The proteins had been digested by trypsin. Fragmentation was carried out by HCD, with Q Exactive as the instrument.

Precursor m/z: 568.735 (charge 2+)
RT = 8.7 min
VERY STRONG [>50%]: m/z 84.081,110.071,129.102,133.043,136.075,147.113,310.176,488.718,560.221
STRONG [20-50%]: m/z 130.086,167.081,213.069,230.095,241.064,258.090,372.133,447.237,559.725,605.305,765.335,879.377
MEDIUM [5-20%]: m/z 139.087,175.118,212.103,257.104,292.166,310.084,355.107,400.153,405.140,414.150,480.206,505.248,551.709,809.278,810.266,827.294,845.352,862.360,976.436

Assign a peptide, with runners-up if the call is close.
C[Carbamidomethyl]PNC[Carbamidomethyl]GTHYK (high)

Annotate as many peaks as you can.
84.081: K-NH3 immonium, 110.071: H immonium, 129.102: y1-H2O, 130.086: y1-NH3, 133.043: a1, 136.075: Y immonium, 147.113: y1, 212.103: int PN, 230.095: a2, 258.090: b2, 292.166: y2-H2O, 310.176: y2, 355.107: b3-NH3, 372.133: b3, 414.150: b7++, 447.237: y3, 480.206: y8-NH3++, 488.718: y8++, 559.725: precursor-H2O++, 560.221: precursor-NH3++, 605.305: y5, 765.335: y6, 809.278: b7-H2O, 810.266: b7-NH3, 827.294: b7, 862.360: y7-NH3, 879.377: y7, 976.436: y8

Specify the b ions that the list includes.
b2, b3 and b7.